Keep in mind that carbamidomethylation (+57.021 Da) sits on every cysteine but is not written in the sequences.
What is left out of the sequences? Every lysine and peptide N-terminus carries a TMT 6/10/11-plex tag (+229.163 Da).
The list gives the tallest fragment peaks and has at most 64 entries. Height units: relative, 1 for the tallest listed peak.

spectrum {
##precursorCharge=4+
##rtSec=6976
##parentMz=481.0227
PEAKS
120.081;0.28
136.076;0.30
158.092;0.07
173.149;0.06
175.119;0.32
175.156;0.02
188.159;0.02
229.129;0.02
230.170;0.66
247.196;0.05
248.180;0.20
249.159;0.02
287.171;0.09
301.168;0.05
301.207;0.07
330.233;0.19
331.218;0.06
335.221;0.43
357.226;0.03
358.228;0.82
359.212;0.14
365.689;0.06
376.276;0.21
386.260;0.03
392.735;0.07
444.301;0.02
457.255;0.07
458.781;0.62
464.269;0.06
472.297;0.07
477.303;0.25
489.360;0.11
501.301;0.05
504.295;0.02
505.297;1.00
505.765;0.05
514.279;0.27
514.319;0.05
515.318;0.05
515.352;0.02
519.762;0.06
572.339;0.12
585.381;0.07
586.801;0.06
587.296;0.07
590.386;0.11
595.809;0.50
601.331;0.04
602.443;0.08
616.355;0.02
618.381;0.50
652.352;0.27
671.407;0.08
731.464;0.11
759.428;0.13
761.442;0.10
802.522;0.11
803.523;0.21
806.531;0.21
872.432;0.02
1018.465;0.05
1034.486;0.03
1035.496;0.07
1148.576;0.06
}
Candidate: QFLIYNEDHKR
Reliability: 0.99
Not ruled out: nothing close
Molecular formula: C82[13C]8H139N21[15N]2O23
Theoretical neutral mass: 1920.0623 Da
Mass error: -0.3 ppm
Explained intensity: 64%
Backbone bonds with an ion: 9 of 10
From protein: Macrophage mannose receptor 1 (MRC1, P22897)
Protein's organism: Homo sapiens
Interpreted peaks:
mz,ion
175.119,y1
335.221,y3++
392.735,y4++
457.255,y5++
514.279,y6++
595.809,y7++
652.352,y8++
358.228,b1
505.297,b2
618.381,b3
731.464,b4
158.092,y1-NH3
515.352,y2-NH3
505.765,y6-NH3++
586.801,y7-H2O++
587.296,y7-NH3++
330.233,a1
477.303,a2
590.386,a3
120.081,imm. F
136.076,imm. Y
230.170,whole tag

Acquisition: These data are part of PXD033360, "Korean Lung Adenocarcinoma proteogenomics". The sample derives from Homo sapiens. Recorded for this sample: material: lung tissue; clinical group: never-smoker lung adenocarcinoma without EGFR or ALK alteration; extract: tryptic peptides, high-pH reversed-phase fraction, global proteome; fraction: 14. The digestion used trypsin. Spectra were recorded on Q Exactive using HCD fragmentation.